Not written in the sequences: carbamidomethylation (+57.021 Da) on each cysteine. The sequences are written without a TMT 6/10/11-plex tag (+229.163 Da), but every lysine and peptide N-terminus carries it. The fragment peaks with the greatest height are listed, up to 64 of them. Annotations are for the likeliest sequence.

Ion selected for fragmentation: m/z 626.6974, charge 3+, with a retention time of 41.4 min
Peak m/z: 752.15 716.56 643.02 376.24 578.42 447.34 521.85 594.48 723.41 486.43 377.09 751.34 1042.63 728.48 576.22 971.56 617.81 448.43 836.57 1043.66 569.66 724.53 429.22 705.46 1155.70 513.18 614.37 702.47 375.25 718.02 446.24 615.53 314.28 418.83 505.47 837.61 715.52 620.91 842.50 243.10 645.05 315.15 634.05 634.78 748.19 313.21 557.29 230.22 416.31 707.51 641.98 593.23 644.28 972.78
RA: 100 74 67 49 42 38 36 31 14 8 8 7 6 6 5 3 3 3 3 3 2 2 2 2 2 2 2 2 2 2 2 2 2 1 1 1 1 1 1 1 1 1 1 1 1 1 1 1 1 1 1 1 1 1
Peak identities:
y1 +K: 376.24
y2 +A: 447.34
y3 +F: 594.48
y4 +E: 723.41
y5 +L: 836.57
b5: 728.48
b6 +N: 842.50
b7 +E: 971.56
b8 +A: 1042.63
b8^2: 521.85
b9 +L: 1155.70
b9^2: 578.42
b10^2 +E: 643.02
b11^2 +F: 716.56
b12^2 +A: 752.15
y4-H2O: 705.46
y1 M+1: 377.09
y2 M+1: 448.43
y4 M+1: 724.53
y5 M+1: 837.61
b8 M+1: 1043.66
Match: AVNTLNEALEFAK
Match confidence: high, 99%
Lower-ranked matches: nothing close
Mods: only the fixed ones
Formula: C79[13C]8H142N18[15N]2O25
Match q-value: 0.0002
Source protein: Carbamoyl-phosphate synthase [ammonia], mitochondrial (CPS1, P31327)
Protein positions: 1108-1120

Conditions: Derived from Homo sapiens. Sample details: material: cell line lysate. The proteins underwent trypsin digestion. The mass spectrometer used was Orbitrap Fusion, with CID as the fragmentation method. Expect fragment mass errors of up to 0.5 m/z.